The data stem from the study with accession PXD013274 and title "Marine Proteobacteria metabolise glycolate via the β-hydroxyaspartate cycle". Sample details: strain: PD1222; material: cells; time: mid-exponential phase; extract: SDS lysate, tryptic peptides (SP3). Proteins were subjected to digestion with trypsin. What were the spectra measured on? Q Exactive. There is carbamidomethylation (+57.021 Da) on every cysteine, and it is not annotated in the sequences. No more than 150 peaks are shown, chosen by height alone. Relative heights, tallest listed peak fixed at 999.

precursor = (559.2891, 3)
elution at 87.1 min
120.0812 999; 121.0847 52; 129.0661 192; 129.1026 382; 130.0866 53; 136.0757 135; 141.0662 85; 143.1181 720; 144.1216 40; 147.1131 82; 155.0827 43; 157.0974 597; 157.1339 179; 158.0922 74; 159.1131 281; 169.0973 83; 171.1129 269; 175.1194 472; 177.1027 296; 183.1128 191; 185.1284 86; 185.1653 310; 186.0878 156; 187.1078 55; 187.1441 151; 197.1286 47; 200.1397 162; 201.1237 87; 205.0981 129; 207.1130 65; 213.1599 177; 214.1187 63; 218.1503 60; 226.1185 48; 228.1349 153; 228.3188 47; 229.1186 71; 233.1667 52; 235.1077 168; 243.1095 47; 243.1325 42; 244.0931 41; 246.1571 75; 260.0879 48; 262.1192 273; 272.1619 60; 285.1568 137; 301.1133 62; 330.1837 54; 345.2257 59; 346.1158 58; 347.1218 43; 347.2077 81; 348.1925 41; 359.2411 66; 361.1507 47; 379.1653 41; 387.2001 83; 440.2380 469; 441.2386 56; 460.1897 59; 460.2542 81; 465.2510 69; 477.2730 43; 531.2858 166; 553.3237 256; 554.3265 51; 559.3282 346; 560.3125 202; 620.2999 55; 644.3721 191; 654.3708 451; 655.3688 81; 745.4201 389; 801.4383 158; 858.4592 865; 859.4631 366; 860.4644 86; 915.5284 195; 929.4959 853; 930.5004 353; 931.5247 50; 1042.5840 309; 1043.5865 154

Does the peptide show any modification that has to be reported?
No, none.

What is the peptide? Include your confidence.
VGAGDSFLAGFTLGHAR
Confidence in the match: 0.99
Runners-up: -

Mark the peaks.
immonium F (120.08); immonium F 13C (121.08); int(GA) (129.07); a2 (129.10); int(LG-CO) (143.12); int(LG-CO) 13C (144.12); b2 (157.10); int(LA-CO) (157.13); y1-NH3 (158.09); int(LG) (171.11); y1 (175.12); int(GF-CO) (177.10); int(LA) (185.13); int(GAG) (186.09); a3 (200.14); int(GF) (205.10); int(SF-CO) (207.11); b3 (228.13); int(SF) (235.11); int(AGD) (244.09); y2 (246.16); int(GDS) (260.09); int(TLG) (272.16); b4 (285.16); int(GAGD) (301.11); int(SFL-H2O) (330.18); int(SFL) (348.19); y4 (440.24); y4 13C (441.24); y9(2+) (465.25); y5 (553.32); y5 13C (554.33); y6 (654.37); y6 13C (655.37); y7 (801.44); y8 (858.46); y8 13C (859.46); y8 13C2 (860.46); y9 (929.50); y9 13C (930.50); y10 (1042.58); y10 13C (1043.59)